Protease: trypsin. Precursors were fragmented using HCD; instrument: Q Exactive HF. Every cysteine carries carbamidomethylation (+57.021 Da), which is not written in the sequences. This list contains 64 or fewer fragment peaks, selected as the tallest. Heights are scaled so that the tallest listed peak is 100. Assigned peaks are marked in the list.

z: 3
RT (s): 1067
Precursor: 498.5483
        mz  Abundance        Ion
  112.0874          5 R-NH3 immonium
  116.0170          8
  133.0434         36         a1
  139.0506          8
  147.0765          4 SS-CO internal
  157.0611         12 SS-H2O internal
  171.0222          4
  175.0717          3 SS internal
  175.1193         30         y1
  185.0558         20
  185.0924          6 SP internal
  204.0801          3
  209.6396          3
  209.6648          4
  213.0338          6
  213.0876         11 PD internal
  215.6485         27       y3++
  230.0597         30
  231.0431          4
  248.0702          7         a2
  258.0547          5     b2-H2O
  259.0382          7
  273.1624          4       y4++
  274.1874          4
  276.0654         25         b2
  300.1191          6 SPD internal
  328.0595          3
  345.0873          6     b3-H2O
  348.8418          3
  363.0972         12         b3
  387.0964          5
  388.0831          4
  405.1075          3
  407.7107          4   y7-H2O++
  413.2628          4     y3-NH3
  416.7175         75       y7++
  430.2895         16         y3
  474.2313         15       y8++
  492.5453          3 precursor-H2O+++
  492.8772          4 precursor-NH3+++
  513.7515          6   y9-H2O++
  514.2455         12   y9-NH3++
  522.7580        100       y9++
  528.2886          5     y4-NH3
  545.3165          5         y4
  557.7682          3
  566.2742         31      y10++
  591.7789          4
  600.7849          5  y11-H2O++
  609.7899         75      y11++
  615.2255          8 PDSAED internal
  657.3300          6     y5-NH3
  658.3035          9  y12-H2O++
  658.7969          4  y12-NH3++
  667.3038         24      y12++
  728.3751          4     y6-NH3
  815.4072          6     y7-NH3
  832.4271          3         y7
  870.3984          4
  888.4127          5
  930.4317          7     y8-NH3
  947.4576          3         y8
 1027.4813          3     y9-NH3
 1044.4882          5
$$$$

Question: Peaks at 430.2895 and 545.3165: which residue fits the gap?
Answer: Measured gap 115.0270 versus residue mass 115.0269: a match to aspartate (D).

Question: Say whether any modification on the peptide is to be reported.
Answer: Negative.

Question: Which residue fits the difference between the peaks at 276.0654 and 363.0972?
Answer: The gap equals 87.0318 and corresponds to serine (S), which has a residue mass of 87.0320.

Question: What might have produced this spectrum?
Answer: CDSSPDSAEDVRR
Assignment confidence: almost certain

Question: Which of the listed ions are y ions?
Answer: y1, y3, y4, y7, y8, y9, y10, y11 and y12.